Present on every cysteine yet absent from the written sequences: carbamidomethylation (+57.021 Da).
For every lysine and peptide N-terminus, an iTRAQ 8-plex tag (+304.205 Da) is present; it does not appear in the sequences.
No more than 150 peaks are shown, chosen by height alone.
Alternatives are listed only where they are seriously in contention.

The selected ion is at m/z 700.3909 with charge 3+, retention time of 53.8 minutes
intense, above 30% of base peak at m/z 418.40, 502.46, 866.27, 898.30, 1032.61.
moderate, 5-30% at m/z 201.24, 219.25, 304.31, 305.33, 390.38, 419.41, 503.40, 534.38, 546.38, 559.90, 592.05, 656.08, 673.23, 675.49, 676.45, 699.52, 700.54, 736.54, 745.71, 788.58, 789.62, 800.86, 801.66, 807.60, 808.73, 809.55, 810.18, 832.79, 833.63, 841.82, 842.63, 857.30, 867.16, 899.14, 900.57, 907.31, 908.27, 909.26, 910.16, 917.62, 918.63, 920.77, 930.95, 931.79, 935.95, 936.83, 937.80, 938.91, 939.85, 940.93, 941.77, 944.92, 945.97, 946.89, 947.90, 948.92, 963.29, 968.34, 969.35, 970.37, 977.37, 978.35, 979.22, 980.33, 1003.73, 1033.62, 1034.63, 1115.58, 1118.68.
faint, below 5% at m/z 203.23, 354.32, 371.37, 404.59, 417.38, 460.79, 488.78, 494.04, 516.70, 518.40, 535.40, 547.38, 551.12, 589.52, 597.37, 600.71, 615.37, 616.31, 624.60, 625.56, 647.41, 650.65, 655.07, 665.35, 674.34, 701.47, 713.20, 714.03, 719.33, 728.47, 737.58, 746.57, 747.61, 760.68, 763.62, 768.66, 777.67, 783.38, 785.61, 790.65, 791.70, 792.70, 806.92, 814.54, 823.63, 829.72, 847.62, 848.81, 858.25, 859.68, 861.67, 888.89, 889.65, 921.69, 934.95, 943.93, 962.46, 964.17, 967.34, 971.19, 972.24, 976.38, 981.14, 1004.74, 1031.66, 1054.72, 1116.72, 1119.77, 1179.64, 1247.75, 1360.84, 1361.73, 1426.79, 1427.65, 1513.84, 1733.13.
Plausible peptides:
1) IQELEDM(+15.99)LAKER (99%)
PTMs: oxidation on M7
Chemical formula: C76[13C]14H155N23[15N]2O29S
Calculated mass: 2098.1554 Da
Share of listed intensity explained: 32%
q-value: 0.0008
Measured neutral mass: 2098.151 Da
Order taken from the database: none
Ions assigned: 898.30: b10++; 1032.61: b6; 418.40: b1; 534.38: y6++; 1033.62: b6 13C; 675.49: b3; 807.60: y4; 736.54: y3; 917.62: b5; 841.82: y11++; 546.38: b2; 788.58: b4; 963.29: b11++; 920.77: y5; 592.05: y7++; 304.31: y2; 390.38: a1; 419.41: b1 13C; 808.73: y4 13C; 676.45: b3 13C; 900.57: b5-NH3; 918.63: b5 13C; 777.67: y10++; 547.38: b2 13C; 737.58: y3 13C; 518.40: a2; 921.69: y5 13C; 1179.64: b7

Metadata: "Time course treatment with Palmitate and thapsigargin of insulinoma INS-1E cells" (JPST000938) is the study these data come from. The sample comes from Rattus rattus. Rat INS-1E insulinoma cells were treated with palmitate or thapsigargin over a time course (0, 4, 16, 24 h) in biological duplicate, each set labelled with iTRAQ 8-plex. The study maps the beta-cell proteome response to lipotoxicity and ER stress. The peptides result from digestion with trypsin. The fragmentation method was CID, and the measurements were made on LTQ Orbitrap Velos. MS2 resolution: low (0.5 m/z tolerance).